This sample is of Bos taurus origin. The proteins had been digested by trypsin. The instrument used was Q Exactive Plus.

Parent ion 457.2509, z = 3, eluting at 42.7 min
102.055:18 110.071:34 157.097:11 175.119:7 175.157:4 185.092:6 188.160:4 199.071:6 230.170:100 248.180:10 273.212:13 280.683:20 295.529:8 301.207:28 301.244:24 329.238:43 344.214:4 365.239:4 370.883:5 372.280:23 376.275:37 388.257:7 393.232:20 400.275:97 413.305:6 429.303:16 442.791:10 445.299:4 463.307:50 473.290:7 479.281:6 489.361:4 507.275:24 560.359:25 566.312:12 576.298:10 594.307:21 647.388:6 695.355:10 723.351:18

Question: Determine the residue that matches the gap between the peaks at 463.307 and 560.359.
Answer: The spacing comes out at 97.052. That corresponds to proline (P), residue mass 97.053.

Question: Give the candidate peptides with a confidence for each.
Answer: {"[TMT6plex]-YNSESPSK[TMT6plex]": 0.99}

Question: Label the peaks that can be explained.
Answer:
* 102.055 = immonium E
* 230.170 = cleaved tag
* 280.683 = y3 2+
* 365.239 = a1
* 376.275 = y1
* 393.232 = b1
* 445.299 = y2-H2O
* 463.307 = y2
* 479.281 = a2
* 507.275 = b2
* 560.359 = y3
* 566.312 = a3
* 576.298 = b3-H2O
* 594.307 = b3
* 647.388 = y4
* 695.355 = a4
* 723.351 = b4

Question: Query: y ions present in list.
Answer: y1, y2, y3 and y4.

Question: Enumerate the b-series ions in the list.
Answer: b1, b2, b3 and b4.

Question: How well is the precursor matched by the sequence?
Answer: Against the calculated m/z of 457.2503, the error is +1.3 ppm.

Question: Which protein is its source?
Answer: Fetuin-B (FETUB, Q58D62), residues 179 to 186.